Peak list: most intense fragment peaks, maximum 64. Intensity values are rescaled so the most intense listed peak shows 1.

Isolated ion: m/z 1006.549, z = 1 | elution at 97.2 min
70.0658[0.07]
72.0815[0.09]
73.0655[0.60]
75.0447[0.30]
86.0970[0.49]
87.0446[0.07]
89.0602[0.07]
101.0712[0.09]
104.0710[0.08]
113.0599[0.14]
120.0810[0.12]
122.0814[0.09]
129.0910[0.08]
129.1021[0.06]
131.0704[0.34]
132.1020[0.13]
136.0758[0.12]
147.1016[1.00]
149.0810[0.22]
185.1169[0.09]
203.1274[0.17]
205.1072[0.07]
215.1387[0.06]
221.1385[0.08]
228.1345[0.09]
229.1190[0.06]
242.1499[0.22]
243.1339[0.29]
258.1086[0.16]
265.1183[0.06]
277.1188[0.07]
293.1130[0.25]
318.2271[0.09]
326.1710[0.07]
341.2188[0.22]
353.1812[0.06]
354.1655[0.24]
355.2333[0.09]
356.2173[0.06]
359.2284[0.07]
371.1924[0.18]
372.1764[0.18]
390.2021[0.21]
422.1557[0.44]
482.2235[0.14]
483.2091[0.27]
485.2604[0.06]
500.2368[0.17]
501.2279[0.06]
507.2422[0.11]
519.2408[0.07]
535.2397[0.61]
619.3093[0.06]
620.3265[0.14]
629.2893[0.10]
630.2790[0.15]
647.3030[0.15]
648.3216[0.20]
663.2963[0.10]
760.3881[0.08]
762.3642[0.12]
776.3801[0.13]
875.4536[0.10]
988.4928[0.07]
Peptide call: YEELIQVL 99%
Elemental formula: C47H75N9O15
Monoisotopic mass: 1005.5383 Da
Matched intensity: 37%
Bonds covered: 6 of 7
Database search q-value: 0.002
From protein: CDK5 regulatory subunit-associated protein 2 (CDK5RAP2, Q96SN8)
Location: 550-557
Species: Homo sapiens
Precursor neutral mass: 1005.542 Da
Fragment matches: 72.0815 = imm V, 86.0970 = imm L/I, 101.0712 = imm Q, 132.1020 = y1, 136.0758 = imm Y, 265.1183 = a2, 293.1130 = b2, 341.2188 = y3-H2O, 354.1655 = internal EEL-H2O, 355.2333 = internal LIQ, 356.2173 = internal ELI, 359.2284 = y3, 372.1764 = internal EEL, 422.1557 = b3, 485.2604 = internal EELI, 507.2422 = a4, 535.2397 = b4, 620.3265 = a5, 648.3216 = b5, 776.3801 = b6, 875.4536 = b7

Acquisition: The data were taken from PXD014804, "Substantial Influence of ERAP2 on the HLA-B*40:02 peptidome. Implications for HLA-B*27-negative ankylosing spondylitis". The sample was taken from Homo sapiens. Recorded for this sample: strain: HMy2.C1R transfected with HLA-B*40:02; material: B lymphoblastoid cells; extract: HLA class I-bound peptides (W6/32 immunoaffinity, acid elution). Sample preparation did not include digestion with a protease. Setup: Q Exactive, HCD.